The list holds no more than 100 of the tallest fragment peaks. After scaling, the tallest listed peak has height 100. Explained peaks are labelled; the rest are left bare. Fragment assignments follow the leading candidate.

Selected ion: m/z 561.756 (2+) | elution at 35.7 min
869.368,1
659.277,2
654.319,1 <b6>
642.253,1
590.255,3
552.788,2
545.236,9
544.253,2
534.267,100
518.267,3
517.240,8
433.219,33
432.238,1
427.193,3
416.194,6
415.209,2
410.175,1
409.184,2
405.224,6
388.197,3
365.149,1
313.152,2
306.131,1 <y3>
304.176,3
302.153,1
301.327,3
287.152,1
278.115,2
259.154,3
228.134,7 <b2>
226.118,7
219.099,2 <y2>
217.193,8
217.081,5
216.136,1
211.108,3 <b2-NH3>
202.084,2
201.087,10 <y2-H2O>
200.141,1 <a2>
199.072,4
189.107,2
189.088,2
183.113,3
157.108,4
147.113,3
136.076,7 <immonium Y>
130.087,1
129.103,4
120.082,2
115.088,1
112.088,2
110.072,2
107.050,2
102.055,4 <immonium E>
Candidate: LNPQSNYSEA (0.90)
Chemical formula: C47H71N13O19
Cleavages seen: 4 of 9
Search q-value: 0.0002
Protein match: Neuropilin-1 (Nrp1, P97333)
Taxon: Mus musculus
Residues whose order the peaks leave open: L1-N2, P3-N6, E9-A10

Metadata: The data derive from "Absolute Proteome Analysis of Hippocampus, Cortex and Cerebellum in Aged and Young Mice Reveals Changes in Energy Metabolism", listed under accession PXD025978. The sample was obtained from Mus musculus. Recorded for this sample: strain: C57BL/10J; extract: SDS lysate, MED FASP LysC and trypsin digest. Proteins were subjected to digestion with trypsin. Spectra from Q Exactive HF, fragmentation method HCD.